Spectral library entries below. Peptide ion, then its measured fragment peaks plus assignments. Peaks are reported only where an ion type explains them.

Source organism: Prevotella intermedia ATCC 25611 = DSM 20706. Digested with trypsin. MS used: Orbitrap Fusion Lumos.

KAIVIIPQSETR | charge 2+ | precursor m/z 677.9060
mz 101.107 intensity 479 ann a1
mz 175.119 intensity 558 ann y1
mz 185.129 intensity 417 ann internal AI
mz 200.139 intensity 1293 ann b2
mz 213.159 intensity 942 ann internal IV
mz 276.166 intensity 875 ann y2
mz 284.196 intensity 544 ann internal AIV
mz 285.228 intensity 759 ann a3
mz 295.212 intensity 1359 ann b3-H2O
mz 313.223 intensity 2287 ann b3
mz 326.244 intensity 754 ann internal IVI
mz 384.297 intensity 1005 ann a4
mz 412.292 intensity 2309 ann b4
mz 497.381 intensity 1256 ann a5
mz 525.375 intensity 2208 ann b5
mz 610.466 intensity 746 ann a6
mz 638.459 intensity 1257 ann b6
mz 700.327 intensity 889 ann y6-NH3
mz 717.352 intensity 9999 ann y6
mz 830.436 intensity 5346 ann y7
mz 943.519 intensity 7084 ann y8
mz 1042.588 intensity 5493 ann y9
mz 1155.671 intensity 2262 ann y10
mz 1226.709 intensity 1815 ann y11
mz 1227.710 intensity 1971 ann y11 13C
Confidence: confident